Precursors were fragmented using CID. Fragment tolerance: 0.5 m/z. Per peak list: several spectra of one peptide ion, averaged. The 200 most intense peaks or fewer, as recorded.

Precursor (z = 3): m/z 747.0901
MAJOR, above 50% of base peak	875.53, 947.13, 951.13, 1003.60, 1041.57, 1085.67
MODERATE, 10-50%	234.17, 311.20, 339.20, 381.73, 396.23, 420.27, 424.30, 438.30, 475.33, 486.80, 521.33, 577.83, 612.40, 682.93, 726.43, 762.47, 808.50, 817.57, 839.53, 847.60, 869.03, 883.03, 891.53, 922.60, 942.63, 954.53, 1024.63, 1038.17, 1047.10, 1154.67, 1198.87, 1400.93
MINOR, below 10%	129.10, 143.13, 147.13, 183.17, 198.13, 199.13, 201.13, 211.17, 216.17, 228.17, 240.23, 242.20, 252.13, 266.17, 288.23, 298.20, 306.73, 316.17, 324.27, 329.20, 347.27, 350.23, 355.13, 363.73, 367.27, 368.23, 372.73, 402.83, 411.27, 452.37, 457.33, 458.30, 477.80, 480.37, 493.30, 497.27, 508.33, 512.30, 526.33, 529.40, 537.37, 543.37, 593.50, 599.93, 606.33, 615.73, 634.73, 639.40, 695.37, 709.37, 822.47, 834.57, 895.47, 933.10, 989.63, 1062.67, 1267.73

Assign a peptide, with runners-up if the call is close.
* Q[-17.0265]GGLGPIRIPLLSDLNHQISK, probability 0.99

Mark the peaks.
129.10 → y(1)-H2O
147.13 → y(1)
198.13 → a(3)
216.17 → y(2)-H2O
234.17 → y(2)
306.73 → y(5)++
311.20 → a(4)
339.20 → b(4)
347.27 → y(3)
363.73 → y(6)++
381.73 → b(8)++
396.23 → b(5)
420.27 → y(7)++
438.30 → b(9)++
457.33 → y(4)-H2O
458.30 → y(4)-NH3
475.33 → y(4)
477.80 → y(8)++ or b(10)-H2O++
486.80 → b(10)++
493.30 → b(6)
521.33 → y(9)++
543.37 → b(11)++
577.83 → y(10)++
599.93 → b(12)++
606.33 → b(7)
612.40 → y(5)
682.93 → y(12)++
709.37 → y(6)-NH3
726.43 → y(6)
762.47 → b(8)
808.50 → y(14)-H2O++
817.57 → y(14)++
822.47 → y(7)-NH3
839.53 → y(7)
847.60 → a(9)
875.53 → b(9)
883.03 → b(17)++
922.60 → y(16)++
947.13 → b(18)++
951.13 → y(17)++
954.53 → y(8)
1003.60 → b(19)++
1024.63 → y(9)-NH3
1038.17 → b(20)-H2O++
1041.57 → y(9)
1047.10 → b(20)++
1085.67 → b(11)
1154.67 → y(10)
1198.87 → b(12)
1267.73 → y(11)
1400.93 → b(14)

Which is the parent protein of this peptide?
Peroxiredoxin-4 (Prdx4, Q9Z0V5), residues 168 to 188.

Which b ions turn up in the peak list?
b4, b5, b6, b7, b8, b9, b10, b11, b12, b14, b17, b18, b19 and b20.

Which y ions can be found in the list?
y1, y2, y3, y4, y5, y6, y7, y8, y9, y10, y11, y12, y14, y16 and y17.